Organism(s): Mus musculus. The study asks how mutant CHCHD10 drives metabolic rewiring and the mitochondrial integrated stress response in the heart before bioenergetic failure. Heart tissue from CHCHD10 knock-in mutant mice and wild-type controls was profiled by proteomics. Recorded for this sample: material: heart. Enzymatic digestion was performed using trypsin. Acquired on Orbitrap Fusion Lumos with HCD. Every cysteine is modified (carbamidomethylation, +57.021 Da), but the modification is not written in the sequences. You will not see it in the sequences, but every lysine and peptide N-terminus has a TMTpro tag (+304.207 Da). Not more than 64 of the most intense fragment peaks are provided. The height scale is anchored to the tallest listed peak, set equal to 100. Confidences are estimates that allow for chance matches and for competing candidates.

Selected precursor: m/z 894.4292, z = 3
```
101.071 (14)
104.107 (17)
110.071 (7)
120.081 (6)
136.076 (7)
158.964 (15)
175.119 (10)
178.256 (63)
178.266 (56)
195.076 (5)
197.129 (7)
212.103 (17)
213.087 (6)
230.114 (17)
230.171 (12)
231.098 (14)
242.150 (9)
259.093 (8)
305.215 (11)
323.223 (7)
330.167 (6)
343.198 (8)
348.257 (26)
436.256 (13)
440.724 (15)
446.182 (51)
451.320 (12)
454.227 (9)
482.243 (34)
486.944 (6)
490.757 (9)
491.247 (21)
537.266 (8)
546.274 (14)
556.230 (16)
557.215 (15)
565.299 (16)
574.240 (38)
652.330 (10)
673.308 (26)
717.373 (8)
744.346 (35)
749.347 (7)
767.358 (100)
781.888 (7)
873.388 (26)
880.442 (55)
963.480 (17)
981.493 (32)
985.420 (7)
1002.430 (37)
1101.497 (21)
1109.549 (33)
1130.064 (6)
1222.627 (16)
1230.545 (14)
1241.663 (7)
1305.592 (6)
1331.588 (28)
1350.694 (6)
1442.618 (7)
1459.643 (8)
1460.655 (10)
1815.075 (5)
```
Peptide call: MESDLTQLQTEVEEAVQE(-18.01)CR
Confidence in the match: probable
Molecular formula: C104[13C]7H182N28[15N]2O42S2; Theoretical neutral mass: 2680.2645 Da; Matched intensity: 65%; Bond coverage: 18 of 19; Protein: Myosin-6 (Myh6, Q02566); Location: 1732-1751; Species: Mus musculus; Stretches of unproven order: E18-C19
Assignments:
| m/z | ion |
|---|---|
| 767.358 | b4 |
| 880.442 | b5 |
| 446.182 | y3 |
| 574.240 | y4 |
| 1002.430 | y8 |
| 744.346 | y6 |
| 1109.549 | b7 |
| 981.493 | b6 |
| 1331.588 | y11 |
| 873.388 | y7 |
| 673.308 | y5 |
| 1101.497 | y9 |
| 963.480 | b6-H2O |
| 230.114 | internal-TQ |
| 212.103 | internal-TQ-H2O |
| 1222.627 | b8 |
| 556.230 | y4-H2O |
| 565.299 | b2 |
| 557.215 | y4-NH3 |
| 231.098 | internal-TE |
| 101.071 | immonium Q |
| 1230.545 | y10 |
| 436.256 | b1 |
| 305.215 | tag ion |
| 1460.655 | y12 iso1 |
| 175.119 | y1 |
| 652.330 | b3 |
| 242.150 | internal-QL |
| 1459.643 | y12 |
| 259.093 | internal-EE |
| 343.198 | internal-LTQ |
| 1442.618 | y12-NH3 |
| 749.347 | b4-H2O |
| 213.087 | internal-TE-H2O |
| 1350.694 | b9 |
| 330.167 | internal-DLT |